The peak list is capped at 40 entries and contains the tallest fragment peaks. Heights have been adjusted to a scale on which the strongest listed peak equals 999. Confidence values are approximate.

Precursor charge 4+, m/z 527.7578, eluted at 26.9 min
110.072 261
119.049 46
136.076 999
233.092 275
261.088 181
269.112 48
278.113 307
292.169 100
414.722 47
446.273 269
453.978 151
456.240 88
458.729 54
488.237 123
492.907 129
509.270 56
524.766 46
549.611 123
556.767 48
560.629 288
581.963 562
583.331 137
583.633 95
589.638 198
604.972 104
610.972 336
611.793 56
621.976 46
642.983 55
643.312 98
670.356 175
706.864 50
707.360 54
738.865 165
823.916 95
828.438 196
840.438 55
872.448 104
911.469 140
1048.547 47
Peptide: YNSPGLHVQHM(ox)GTSHGITR 0.99
Elemental formula: C89H138N30O28S
Calculated monoisotopic mass: 2107.0018 Da
Precursor error: +0.2 ppm
Protein: Coiled-coil domain-containing protein 6 (CCDC6, Q16204)
Residues: 393-411
Stretches of unproven order: Y1-N2, G5-L6, H7-Q9, G12-T13, G16-R19
Explained peaks:
- y4, 446.273
- y5 +H, 583.331
- y5++, 292.169
- y6 +S, 670.356
- y8 +GT, 828.438
- y8++, 414.722
- y9++ +M(ox), 488.237
- y10++ +H, 556.767
- y13++ +HVQ, 738.865
- y13+++, 492.907
- y15++ +GL, 823.916
- y15+++, 549.611
- y16++ +P, 872.448
- y16+++, 581.963
- y17+++ +S, 610.972
- b2 +YN, 278.113
- y9-CH4SO, 911.469
- y9-CH4SO++, 456.240
- y10-CH4SO++, 524.766
- y11-H2O++, 611.793
- y13-CH4SO++, 706.864
- y16-CH4SO++, 840.438
- b2-NH3, 261.088
- H immonium, 110.072
- Y immonium, 136.076
- y13-CH4SO++ 13C, 707.360

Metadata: Sample: Homo sapiens. Fragmentation: HCD.